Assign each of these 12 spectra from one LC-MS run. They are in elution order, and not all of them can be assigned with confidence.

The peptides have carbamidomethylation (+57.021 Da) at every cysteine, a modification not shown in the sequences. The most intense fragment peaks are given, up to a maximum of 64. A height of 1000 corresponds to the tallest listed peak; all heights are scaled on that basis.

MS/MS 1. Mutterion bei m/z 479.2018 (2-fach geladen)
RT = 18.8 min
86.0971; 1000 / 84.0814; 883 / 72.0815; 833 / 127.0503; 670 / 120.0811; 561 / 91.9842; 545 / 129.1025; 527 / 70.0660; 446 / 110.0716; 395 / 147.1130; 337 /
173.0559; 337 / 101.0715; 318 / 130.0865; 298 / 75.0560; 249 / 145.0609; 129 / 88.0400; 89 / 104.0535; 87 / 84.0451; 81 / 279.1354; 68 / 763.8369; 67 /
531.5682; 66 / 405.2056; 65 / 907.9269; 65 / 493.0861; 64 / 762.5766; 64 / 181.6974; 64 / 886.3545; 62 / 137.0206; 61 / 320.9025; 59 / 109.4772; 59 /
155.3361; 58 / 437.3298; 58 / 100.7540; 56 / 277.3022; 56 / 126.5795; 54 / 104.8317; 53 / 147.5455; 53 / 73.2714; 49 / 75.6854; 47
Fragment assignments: nothing assigned
Rank 1: none found

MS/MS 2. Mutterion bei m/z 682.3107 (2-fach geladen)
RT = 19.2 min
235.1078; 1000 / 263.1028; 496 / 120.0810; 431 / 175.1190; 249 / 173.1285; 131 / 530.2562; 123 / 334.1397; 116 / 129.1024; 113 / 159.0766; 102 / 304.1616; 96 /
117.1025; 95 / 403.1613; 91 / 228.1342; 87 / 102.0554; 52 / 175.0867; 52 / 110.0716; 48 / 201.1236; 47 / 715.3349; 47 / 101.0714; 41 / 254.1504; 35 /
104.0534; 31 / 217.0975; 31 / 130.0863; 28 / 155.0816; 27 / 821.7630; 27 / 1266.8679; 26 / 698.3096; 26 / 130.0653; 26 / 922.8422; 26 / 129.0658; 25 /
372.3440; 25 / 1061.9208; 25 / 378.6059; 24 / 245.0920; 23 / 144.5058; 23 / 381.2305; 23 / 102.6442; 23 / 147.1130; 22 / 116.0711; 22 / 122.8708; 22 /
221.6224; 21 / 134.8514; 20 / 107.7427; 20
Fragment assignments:
* 175.12 = y1
* 304.16 = y2
* 530.26 = y4
* 715.33 = y6
* 263.10 = b2
* 334.14 = b3
* 698.31 = y6-NH3
* 245.09 = b2-H2O
* 403.16 = b4-H2O
* 235.11 = a2
* 159.08 = internal-AS
* 173.13 = internal-SI-CO
* 201.12 = internal-SI
* 102.06 = imm E
* 120.08 = imm F
Rank 1: DFASIDNAPEER, probability 0.80

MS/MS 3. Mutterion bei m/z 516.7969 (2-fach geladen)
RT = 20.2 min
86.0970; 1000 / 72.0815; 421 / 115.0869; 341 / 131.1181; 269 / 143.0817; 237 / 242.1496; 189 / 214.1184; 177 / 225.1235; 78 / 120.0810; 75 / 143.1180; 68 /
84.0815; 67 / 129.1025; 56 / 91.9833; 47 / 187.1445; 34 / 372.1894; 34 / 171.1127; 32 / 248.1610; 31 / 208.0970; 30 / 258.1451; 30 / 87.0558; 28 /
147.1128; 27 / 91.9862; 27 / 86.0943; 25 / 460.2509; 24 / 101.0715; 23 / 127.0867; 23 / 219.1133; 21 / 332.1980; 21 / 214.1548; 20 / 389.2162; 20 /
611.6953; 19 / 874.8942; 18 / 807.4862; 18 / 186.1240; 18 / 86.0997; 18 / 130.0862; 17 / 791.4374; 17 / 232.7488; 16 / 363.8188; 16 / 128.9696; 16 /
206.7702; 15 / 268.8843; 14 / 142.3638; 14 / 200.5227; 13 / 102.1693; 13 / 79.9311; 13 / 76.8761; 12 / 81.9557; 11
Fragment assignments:
* 147.11 = y1
* 389.22 = y3
* 460.25 = y4
* 791.44 = y7
* 242.15 = b2
* 129.10 = y1-H2O
* 130.09 = y1-NH3
* 258.15 = y2-NH3
* 372.19 = y3-NH3
* 225.12 = b2-NH3
* 214.15 = a2
* 115.09 = internal-AA-CO
* 143.08 = internal-AA
* 219.11 = internal-FA
* 332.20 = internal-LFA
* 84.08 = imm K-NH3
* 86.10 = imm L/I
* 87.06 = imm N
* 101.07 = imm Q
* 120.08 = imm F
Rank 1: LQLFAANQK, probability 0.60

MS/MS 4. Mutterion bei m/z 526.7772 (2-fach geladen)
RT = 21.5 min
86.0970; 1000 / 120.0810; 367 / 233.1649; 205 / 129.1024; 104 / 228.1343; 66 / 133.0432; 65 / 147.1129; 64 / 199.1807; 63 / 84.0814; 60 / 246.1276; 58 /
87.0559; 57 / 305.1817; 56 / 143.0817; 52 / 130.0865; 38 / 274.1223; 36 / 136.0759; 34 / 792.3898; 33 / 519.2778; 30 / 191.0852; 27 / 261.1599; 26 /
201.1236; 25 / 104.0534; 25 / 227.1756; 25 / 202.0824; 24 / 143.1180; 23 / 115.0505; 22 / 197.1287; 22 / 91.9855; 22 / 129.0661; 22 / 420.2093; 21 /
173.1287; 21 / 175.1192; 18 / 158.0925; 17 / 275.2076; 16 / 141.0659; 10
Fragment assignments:
* 147.11 = y1
* 305.18 = y3
* 420.21 = y4
* 519.28 = y5
* 792.39 = y7
* 261.16 = b2
* 129.10 = y1-H2O
* 130.09 = y1-NH3
* 233.16 = a2
* 246.13 = internal-IC-CO
* 274.12 = internal-IC
* 84.08 = imm K-NH3
* 86.10 = imm L/I
* 120.08 = imm F
* 133.04 = imm C(cam)
Rank 1: FICIVDGTK, probability 0.80

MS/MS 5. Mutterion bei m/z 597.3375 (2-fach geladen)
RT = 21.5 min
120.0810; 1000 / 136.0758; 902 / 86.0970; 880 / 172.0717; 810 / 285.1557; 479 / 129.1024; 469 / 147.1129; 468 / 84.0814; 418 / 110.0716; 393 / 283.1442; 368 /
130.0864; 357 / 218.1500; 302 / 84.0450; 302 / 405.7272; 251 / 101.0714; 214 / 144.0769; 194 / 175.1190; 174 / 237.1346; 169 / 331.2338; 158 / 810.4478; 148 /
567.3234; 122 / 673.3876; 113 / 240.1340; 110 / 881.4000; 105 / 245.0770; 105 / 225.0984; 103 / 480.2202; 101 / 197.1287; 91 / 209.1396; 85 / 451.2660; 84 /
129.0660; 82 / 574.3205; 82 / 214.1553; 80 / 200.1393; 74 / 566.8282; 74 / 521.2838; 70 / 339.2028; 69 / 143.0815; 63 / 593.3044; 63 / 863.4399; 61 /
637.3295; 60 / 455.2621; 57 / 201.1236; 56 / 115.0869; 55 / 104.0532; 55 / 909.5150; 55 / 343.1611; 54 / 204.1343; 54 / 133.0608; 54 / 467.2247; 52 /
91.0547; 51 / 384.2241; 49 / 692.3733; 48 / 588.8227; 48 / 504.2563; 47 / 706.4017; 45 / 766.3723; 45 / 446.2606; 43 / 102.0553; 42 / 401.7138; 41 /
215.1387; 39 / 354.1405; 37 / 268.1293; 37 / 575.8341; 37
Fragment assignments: nothing assigned
Rank 1: unassigned

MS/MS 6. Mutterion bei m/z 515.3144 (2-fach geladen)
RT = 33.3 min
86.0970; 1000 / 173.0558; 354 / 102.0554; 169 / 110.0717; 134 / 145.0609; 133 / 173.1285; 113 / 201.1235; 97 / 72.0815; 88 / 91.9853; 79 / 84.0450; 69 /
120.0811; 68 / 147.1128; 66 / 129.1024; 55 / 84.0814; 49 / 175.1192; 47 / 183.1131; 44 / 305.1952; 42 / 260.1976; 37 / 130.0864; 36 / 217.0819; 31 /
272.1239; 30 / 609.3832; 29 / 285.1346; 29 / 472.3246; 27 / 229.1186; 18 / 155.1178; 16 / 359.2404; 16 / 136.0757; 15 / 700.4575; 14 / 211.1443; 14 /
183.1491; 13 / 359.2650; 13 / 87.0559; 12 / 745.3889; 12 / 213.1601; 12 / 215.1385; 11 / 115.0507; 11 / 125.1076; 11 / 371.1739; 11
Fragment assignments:
* 147.11 = y1
* 260.20 = y2
* 359.27 = y3
* 700.46 = y6
* 201.12 = b2
* 129.10 = y1-H2O
* 130.09 = y1-NH3
* 183.11 = b2-H2O
* 173.13 = a2
* 213.16 = internal-LV
* 217.08 = internal-SE
* 229.12 = internal-LD
* 72.08 = imm V
* 84.05 = imm E-H2O
* 84.08 = imm K-NH3
* 86.10 = imm L/I
* 102.06 = imm E
Rank 1: LSELDLVLK, probability 0.75

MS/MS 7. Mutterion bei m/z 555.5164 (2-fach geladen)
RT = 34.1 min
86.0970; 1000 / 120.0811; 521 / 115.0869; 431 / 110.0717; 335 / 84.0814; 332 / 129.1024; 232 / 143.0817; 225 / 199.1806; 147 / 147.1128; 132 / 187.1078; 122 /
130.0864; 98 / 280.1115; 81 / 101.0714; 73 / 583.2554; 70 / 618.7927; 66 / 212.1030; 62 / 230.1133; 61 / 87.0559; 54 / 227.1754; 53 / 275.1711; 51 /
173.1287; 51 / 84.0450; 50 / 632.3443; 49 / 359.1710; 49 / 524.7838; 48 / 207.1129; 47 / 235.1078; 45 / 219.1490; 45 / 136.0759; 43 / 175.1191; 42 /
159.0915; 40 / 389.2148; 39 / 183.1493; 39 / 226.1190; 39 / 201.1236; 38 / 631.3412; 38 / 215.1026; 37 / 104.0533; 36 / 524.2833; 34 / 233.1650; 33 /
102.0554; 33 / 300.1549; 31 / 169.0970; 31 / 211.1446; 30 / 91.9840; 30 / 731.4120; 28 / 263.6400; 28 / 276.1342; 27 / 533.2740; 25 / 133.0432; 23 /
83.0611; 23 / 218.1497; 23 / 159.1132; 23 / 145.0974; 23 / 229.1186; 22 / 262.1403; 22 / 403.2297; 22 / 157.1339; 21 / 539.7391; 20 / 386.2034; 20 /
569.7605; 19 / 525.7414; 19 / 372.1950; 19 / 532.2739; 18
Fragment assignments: nothing assigned
Rank 1: unknown

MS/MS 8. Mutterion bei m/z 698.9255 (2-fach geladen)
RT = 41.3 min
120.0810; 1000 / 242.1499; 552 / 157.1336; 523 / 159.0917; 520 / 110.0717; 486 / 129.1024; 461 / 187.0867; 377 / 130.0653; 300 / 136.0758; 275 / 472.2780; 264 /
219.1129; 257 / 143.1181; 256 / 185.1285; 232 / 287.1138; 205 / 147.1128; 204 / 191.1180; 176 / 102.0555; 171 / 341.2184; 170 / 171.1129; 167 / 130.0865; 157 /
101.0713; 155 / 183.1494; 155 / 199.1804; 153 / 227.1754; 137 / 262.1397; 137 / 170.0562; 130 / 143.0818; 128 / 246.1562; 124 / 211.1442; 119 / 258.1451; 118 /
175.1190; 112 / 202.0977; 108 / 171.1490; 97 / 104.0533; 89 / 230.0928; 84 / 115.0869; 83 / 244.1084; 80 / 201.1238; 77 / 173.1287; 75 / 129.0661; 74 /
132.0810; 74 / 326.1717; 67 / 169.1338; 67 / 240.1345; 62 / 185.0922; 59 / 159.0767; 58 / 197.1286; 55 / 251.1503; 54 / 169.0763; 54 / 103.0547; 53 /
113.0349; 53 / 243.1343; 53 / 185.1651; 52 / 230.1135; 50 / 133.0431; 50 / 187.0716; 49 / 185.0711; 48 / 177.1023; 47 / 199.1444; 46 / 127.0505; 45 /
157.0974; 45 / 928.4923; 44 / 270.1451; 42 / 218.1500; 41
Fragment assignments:
* 147.11 = y1
* 262.14 = y2
* 472.28 = y4
* 185.13 = b2
* 242.15 = b3
* 129.10 = y1-H2O
* 130.09 = y1-NH3
* 157.13 = a2
* 326.17 = internal-PID
Rank 1: ALGASSILVLPIDK, probability 0.55

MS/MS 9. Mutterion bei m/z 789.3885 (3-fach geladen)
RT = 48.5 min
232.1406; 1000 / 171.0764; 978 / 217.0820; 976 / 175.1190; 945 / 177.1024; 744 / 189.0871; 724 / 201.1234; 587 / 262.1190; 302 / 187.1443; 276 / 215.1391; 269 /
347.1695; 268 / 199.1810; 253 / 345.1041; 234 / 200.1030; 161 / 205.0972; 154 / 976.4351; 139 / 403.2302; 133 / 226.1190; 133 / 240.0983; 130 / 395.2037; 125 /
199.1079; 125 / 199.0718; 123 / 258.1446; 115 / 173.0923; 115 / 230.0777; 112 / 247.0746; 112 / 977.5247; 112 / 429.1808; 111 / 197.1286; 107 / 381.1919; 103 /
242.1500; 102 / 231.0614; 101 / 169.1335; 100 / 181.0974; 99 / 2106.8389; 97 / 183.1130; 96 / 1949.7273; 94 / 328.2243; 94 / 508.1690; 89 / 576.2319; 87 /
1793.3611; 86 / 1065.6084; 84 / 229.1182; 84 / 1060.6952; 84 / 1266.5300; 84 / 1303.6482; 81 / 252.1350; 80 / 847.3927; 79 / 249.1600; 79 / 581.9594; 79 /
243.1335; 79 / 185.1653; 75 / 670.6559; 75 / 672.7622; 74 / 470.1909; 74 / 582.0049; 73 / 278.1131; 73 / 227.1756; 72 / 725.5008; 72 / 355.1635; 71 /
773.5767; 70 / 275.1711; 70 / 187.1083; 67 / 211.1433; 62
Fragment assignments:
* 175.12 = y1
* 232.14 = y2
* 347.17 = y3
* 847.39 = y7
* 976.44 = y8
* 1303.65 = y11
* 217.08 = b2
* 199.07 = b2-H2O
* 189.09 = a2
* 328.22 = internal-LLT
* 345.10 = internal-DDN
* 508.17 = internal-DDNY
Rank 1: TDIDDNYLLTLLENEEKDGR, probability 0.85
Modified residues: none

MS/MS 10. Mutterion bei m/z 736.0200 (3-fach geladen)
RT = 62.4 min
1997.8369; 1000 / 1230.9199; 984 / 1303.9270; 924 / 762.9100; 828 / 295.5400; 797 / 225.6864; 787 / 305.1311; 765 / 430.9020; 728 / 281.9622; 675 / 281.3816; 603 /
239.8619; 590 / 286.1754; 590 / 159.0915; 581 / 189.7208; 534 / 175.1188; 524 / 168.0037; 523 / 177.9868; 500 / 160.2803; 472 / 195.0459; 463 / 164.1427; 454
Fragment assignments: nothing assigned
Rank 1: unidentified

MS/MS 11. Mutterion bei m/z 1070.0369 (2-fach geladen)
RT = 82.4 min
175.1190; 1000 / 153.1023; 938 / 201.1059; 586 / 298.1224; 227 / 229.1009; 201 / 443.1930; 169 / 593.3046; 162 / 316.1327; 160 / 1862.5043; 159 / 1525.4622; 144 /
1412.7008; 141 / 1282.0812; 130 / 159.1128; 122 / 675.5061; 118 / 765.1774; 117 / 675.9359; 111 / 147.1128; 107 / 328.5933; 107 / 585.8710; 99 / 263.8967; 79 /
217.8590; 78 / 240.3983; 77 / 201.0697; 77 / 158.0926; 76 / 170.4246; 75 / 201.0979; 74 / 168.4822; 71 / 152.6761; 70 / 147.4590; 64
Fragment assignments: nothing assigned
Rank 1: no peptide assigned

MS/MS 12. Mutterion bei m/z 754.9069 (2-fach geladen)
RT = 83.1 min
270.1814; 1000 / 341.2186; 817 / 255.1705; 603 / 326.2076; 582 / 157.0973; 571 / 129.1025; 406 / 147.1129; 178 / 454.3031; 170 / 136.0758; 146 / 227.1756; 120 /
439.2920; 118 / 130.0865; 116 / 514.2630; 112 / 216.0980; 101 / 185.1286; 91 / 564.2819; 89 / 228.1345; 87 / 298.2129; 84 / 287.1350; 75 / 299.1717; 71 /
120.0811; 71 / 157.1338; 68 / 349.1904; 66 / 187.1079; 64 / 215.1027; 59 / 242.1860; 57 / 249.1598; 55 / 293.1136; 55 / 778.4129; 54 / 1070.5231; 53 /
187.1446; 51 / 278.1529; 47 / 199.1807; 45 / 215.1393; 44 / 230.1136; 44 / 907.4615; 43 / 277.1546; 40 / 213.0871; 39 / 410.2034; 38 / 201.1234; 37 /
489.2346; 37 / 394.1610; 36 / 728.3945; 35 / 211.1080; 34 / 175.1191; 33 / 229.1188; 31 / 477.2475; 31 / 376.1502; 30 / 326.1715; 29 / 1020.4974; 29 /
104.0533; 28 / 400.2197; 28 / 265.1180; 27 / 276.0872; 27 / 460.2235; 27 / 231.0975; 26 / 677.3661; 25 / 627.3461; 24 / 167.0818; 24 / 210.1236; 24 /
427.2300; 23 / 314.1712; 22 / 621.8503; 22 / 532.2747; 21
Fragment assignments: nothing assigned
Rank 1: no peptide assigned

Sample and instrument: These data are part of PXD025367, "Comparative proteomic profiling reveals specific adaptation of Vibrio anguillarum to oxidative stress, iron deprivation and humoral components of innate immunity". Organism(s): Vibrio anguillarum. Cultures in LB with 2% salt (LBs20) at 25°C harvested at several OD600 values or grown in M9va with salmon serum; pellet and secretome separated, bead homogenization, TCA precipitation, trypsin digestion, nanoLC-MS/MS on Ultimate 3000 with Q Exactive. Digestion of the proteins employed trypsin. Mass spectrometer: Q Exactive. Fragmentation method: HCD.